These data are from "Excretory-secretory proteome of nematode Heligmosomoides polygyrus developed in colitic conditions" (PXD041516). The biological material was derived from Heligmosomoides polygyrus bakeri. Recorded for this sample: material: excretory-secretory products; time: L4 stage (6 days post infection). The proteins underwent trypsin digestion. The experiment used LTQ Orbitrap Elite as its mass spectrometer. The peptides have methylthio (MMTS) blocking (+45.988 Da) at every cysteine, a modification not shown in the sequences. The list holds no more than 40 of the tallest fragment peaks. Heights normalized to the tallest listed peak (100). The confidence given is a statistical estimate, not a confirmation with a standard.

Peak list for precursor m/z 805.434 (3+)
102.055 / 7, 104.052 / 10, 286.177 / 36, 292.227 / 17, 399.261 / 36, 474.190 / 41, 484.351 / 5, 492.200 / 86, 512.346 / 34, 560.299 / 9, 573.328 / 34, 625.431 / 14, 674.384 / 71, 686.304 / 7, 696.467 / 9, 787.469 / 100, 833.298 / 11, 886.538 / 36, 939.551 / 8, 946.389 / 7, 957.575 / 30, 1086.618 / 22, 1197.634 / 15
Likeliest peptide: TALLILADGAEEMEAVITADVLR [firm, 99%]
Modified residues: none
Chemical formula: C105H180N26O36S
Calculated mass: 2413.2774 Da
Matched intensity: 67%
Backbone bonds with an ion: 12 of 22
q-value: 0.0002
Protein: D-lactate dehydratase (HPBE_LOCUS6647, A0A183FID5)
Residues: 4-26
Taxon: Heligmosomoides polygyrus
Residues the ladder does not order: T1-L3, D8-A10, T18-R23
Matched peaks:
mz,ion
102.06,imm(E)
104.05,imm(M)
286.18,b3+
399.26,b4+
484.35,a5+
512.35,b5+
625.43,b6+
674.38,y6+
696.47,b7+
787.47,y7+
886.54,y8+
939.55,b10+
957.58,y9+
1086.62,y10+
1197.63,b12+